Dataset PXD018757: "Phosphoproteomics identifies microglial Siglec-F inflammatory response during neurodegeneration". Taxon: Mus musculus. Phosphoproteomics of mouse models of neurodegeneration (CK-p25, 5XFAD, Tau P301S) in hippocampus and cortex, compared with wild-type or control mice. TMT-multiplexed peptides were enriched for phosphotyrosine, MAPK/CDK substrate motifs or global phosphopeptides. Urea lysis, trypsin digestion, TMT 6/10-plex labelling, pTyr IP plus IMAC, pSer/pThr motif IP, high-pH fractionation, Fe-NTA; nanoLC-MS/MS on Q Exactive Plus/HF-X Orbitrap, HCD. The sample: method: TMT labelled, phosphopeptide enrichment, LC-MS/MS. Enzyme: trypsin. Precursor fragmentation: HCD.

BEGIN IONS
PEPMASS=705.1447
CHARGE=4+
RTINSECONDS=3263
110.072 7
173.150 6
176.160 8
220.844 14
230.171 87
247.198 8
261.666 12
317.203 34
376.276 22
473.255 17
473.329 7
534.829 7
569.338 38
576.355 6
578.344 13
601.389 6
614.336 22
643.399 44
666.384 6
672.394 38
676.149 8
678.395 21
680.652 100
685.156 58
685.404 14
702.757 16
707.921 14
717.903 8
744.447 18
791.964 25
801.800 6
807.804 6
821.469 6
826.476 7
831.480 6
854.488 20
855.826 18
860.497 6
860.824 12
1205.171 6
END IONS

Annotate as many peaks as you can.
cleaved tag at 230.171; b1 at 317.203; y1 at 376.276; b6++ at 534.829; b7-H3PO4++ at 569.338; y3 at 576.355; b4 at 614.336; y8++ at 643.399; precursor-H3PO4++++ at 680.652; y9++ at 707.921; b10-H3PO4++ at 717.903; y5 at 744.447; y11++ at 791.964; y12-H3PO4++ at 826.476; y6 at 831.480

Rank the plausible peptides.
- (tmt)-SPAEPK(tmt)S(ph)PAEPK(tmt)SPAEAK(tmt) - 99%

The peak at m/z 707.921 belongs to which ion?
Assignment for m/z 707.921: y9++, i.e. the last 9 residues (EPKSPAEAK), charge 2+.